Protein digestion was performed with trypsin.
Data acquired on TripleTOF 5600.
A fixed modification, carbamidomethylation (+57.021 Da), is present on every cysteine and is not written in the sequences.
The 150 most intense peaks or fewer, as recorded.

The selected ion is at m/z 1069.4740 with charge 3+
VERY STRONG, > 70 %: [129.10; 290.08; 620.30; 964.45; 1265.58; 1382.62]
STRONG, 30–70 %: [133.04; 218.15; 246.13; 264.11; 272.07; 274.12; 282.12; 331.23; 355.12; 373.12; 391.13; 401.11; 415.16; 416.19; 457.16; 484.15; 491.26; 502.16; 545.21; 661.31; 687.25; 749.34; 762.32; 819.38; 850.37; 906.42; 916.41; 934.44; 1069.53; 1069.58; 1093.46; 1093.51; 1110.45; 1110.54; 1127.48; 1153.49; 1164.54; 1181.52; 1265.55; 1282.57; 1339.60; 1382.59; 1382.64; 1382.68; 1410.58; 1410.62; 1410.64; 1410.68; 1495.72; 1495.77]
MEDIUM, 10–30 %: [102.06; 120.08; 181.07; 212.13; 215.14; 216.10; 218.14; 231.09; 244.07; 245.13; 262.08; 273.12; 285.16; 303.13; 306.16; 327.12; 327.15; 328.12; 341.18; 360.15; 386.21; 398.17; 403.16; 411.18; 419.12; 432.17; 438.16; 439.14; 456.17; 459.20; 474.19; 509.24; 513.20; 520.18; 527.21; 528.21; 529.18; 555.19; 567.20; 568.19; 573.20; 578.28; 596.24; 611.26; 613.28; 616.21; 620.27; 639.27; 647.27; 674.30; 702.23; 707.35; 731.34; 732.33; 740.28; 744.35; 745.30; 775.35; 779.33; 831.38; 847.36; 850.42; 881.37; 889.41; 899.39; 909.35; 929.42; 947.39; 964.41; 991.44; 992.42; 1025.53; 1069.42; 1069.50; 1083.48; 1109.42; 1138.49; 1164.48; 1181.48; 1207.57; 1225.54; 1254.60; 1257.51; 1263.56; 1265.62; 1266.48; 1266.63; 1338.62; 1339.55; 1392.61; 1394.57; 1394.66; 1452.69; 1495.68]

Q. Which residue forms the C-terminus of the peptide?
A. K = lysine.

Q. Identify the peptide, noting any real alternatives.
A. TKCDRWSGFSGGAIECETAENTEECIAK (99%)

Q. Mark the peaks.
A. E immonium at 102.06, F immonium at 120.08, y1-H2O at 129.10, C(cam) immonium at 133.04, y2 at 218.15, internal SGGA at 273.12, y3 at 331.23, internal ECE-H2O at 401.11, internal IEC at 403.16, internal ECE at 419.12, b7-NH3 2+ at 459.20, y4 at 491.26, b10 2+ at 613.28, y5 at 620.30, b5 at 661.31, y6-H2O at 731.34, y6-NH3 at 732.33, y6 at 749.34, b7-H2O at 916.41, b7 at 934.44, y8-NH3 at 947.39, y8 at 964.45, b8 at 991.44, y9 at 1093.46, b9 at 1138.49, y10 at 1164.54, b10 at 1225.54, y11 at 1265.55, b11 at 1282.57, b12 at 1339.60, a13 at 1382.62, b13-H2O at 1392.61, b13 at 1410.62

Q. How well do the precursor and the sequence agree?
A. We calculate m/z 1069.4656, so the error is +7.8 ppm.

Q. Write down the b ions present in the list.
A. b5, b7, b8, b9, b10, b11, b12 and b13.

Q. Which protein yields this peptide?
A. Serotransferrin (TF, Q29443), residues 375 to 402.